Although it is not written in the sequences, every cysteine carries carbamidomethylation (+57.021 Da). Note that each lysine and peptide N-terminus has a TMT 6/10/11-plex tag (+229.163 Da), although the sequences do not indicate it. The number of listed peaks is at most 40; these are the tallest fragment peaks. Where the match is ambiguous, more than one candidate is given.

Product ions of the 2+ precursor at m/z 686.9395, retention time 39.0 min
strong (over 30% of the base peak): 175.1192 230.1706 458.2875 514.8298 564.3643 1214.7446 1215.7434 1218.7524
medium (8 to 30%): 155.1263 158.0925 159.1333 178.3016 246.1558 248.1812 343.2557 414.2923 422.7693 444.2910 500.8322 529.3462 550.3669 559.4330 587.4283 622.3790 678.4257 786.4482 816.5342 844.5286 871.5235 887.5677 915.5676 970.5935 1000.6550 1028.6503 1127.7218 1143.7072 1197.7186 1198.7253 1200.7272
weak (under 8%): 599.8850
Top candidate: KQEALVAR
Confidence: 0.99
Monoisotopic mass: 1371.8604 Da; Cleavages seen: 6 of 7; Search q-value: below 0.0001; Protein match: Spectrin alpha chain, non-erythrocytic 1 (Sptan1, P16546); Protein positions: 758-765; Organism: Mus musculus; Neutral mass: 1371.864 Da
Peak annotations: y1 (175.12), y2 (246.16), y5 (529.35), y7 (786.45), b1 (587.43), b3 (844.53), b4 (915.57), b4²⁺ (458.29), b5 (1028.65), b5²⁺ (514.83), b6 (1127.72), b6²⁺ (564.36), b7²⁺ (599.89), y1-NH3 (158.09), a1 (559.43), a3 (816.53), a4 (887.57), a5 (1000.66), precursor-NH3²⁺ (678.43), whole tag (230.17)

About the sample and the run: The biological source of the sample is Mus musculus. The protein sample was treated with trypsin for digestion. Measured on Orbitrap Fusion Lumos.